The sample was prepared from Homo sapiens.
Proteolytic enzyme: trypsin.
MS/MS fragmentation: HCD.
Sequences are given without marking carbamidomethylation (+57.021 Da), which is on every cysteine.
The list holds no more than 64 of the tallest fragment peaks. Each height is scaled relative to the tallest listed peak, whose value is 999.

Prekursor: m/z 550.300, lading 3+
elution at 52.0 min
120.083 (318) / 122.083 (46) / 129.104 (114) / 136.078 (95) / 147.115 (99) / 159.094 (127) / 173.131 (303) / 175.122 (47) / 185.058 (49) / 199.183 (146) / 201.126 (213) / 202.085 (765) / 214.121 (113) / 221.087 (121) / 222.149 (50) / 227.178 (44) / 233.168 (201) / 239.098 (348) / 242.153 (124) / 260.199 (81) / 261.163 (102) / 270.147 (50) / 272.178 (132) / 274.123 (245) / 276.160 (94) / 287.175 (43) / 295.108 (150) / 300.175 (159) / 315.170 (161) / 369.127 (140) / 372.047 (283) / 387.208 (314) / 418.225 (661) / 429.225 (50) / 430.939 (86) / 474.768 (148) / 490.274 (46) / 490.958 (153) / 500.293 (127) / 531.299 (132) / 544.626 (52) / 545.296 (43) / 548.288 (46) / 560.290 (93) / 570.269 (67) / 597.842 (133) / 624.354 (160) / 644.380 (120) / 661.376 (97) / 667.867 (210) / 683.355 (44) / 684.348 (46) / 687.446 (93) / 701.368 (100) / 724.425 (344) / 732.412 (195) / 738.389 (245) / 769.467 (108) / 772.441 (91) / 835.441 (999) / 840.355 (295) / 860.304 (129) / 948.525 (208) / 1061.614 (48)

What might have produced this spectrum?
1. SNISWILPPIHDEK: 99%

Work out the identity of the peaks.
129.104 y1-H2O, 147.115 y1, 159.094 immonium W, 173.131 int IS-CO, 185.058 b2-NH3, 199.183 int IL-CO, 201.126 int IS, 202.085 b2, 227.178 int IL, 272.178 int WI-CO, 274.123 int SW, 276.160 y2, 287.175 a3, 300.175 int WI, 315.170 b3, 387.208 int ISW, 418.225 y7++, 474.768 y8++, 500.293 int ISWI, 544.626 parent-NH3+++, 560.290 int PPIHD, 570.269 b5-H2O, 624.354 y10++, 667.867 y11++, 683.355 b6-H2O, 684.348 b6-NH3, 701.368 b6, 738.389 y6, 835.441 y7, 948.525 y8, 1061.614 y9

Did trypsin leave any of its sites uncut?
None.